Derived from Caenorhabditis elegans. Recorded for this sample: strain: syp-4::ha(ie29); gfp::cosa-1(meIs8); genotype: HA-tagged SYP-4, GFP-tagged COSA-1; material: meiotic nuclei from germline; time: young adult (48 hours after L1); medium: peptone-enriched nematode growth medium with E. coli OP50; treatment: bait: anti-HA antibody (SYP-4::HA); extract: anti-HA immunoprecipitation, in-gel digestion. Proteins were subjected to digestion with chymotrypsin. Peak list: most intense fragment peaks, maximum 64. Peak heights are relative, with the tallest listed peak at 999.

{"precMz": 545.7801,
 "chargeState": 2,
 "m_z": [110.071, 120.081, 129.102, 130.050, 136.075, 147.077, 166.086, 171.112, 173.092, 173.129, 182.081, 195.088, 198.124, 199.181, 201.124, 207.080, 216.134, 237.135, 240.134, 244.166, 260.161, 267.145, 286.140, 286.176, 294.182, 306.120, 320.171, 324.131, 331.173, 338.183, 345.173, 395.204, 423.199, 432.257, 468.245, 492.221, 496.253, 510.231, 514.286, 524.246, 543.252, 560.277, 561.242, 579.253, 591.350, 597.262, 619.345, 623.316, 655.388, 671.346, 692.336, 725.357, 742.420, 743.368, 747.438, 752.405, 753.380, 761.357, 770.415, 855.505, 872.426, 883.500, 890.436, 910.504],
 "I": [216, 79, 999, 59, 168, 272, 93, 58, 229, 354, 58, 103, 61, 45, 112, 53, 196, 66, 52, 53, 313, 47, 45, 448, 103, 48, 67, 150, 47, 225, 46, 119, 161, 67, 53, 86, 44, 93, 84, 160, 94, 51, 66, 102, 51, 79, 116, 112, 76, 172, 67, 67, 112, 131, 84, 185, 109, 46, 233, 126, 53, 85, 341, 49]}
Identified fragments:
  166.086 y1+
  294.182 y2+
  468.245 y4+
  753.380 y7+
  890.436 y8+
  201.124 b2+
  338.183 b3+
  395.204 b4+
  524.246 b5+
  623.316 b6+
  872.426 y8-H2O+
  320.171 b3-H2O+
  692.336 b7-H2O+
  173.129 a2+
  496.253 a5+
  286.140 GEV internal
  306.120 HGE-H2O internal
  324.131 HGE internal
  423.199 VHGE internal
  110.071 immonium H
  120.081 immonium F
Candidate: TVHGEVSSKF [0.99]
Modifications: none
Calculated monoisotopic mass: 1089.5455 Da
Precursor mass error: +0.2 ppm
Explained intensity: 33%
Cleavages seen: 7 of 9
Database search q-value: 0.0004
From protein: Protein disulfide-isomerase 2 (pdi-2, Q17770)
Location: 84-93
Measured neutral mass: 1089.546 Da
Cleavage: one end was not made by the enzyme